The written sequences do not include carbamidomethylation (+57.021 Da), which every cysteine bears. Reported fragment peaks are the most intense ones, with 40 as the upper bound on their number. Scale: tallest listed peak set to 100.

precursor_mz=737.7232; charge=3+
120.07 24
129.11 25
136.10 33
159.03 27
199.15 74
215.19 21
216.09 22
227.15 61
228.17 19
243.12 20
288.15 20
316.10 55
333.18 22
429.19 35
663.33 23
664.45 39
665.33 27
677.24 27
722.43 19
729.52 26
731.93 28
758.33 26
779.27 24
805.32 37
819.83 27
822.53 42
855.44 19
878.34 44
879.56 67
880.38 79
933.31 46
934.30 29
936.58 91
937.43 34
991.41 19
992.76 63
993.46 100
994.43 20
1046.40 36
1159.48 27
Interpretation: IIILDEADSMTHAAQSALRR (confidence 0.90)
Modifications: none
Formula: C93H159N29O31S
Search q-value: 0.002
Source protein: Replication factor C subunit 2 (Rfc37, Q9VX15)
Protein's organism: Drosophila melanogaster
Measured neutral mass: 2210.148 Da
Order taken from the database: D8-Q15, S16-R20
Peak assignments: a2 (199.15), b2 (227.15), y13++ (722.43), precursor-H2O+++ (731.93), y14++ (758.33), b15++ (805.32), y15++ (822.53), y8-NH3 or a8 (855.44), y16++ (880.38), y17++ (936.58), y9-H2O (991.41), y18++ (993.46)

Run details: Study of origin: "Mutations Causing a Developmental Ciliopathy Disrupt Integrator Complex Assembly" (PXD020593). Organisms in this study: Drosophila melanogaster and Homo sapiens. Peptides were generated by digestion with trypsin. The instrument was Orbitrap Fusion. Fragment m/z values are accurate only to about 0.5.